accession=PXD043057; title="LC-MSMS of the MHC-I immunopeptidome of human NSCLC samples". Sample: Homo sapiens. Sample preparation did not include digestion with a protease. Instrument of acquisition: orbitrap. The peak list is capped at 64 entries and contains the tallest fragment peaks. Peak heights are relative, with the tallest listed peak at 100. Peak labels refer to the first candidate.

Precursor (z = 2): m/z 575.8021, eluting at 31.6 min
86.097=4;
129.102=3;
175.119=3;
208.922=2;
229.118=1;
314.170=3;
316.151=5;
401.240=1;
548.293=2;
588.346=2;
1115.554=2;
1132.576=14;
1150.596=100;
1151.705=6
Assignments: Imm-L/I at 86.097, y1+ at 175.119, y5+ at 588.346, precursor+ at 1150.596
Proposed sequence: QRYDSVINR
Confidence: 0.90
PTMs: none; Molecular formula: C48H79N17O16; Calculated mass: 1149.5891 Da; Matched intensity: 75%; Bond coverage: 2 of 8; From protein: Pre-mRNA cleavage complex 2 protein Pcf11 (PCF11, O94913); Position in protein: 1328-1336; Organism: Homo sapiens; Measured neutral mass: 1149.590 Da; Residues whose order the peaks leave open: Q1-D4, S5-N8